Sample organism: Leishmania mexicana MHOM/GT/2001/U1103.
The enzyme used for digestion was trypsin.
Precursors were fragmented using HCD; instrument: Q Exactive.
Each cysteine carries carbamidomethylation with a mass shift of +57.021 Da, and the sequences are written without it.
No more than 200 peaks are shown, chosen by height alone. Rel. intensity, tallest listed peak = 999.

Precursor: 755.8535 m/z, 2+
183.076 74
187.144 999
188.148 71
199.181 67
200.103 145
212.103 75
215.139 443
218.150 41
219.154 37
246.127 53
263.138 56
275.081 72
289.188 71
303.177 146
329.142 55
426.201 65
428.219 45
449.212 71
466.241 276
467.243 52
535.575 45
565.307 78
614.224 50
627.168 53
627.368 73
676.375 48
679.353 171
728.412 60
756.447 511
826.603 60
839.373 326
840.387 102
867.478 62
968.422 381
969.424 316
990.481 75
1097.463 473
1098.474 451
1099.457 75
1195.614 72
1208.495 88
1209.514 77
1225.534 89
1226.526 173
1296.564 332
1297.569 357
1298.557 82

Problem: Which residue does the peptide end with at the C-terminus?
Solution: It is arginine (R).

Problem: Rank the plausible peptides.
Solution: TLAQEECNVYQR
How sure: almost certain

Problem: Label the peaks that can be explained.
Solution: a2+ at 187.144; a2+ isotope at 188.148; internal-AQ at 200.103; b2+ at 215.139; internal-VY at 263.138; internal-CN at 275.081; y2+ at 303.177; y3-NH3+ at 449.212; y3+ at 466.241; y3+ isotope at 467.243; y4+ at 565.307; y5+ at 679.353; y6+ at 839.373; y7+ at 968.422; y7+ isotope at 969.424; y8+ at 1097.463; y8+ isotope at 1098.474; y9-NH3+ at 1208.495; y9+ at 1225.534; y10+ at 1296.564; y10+ isotope at 1297.569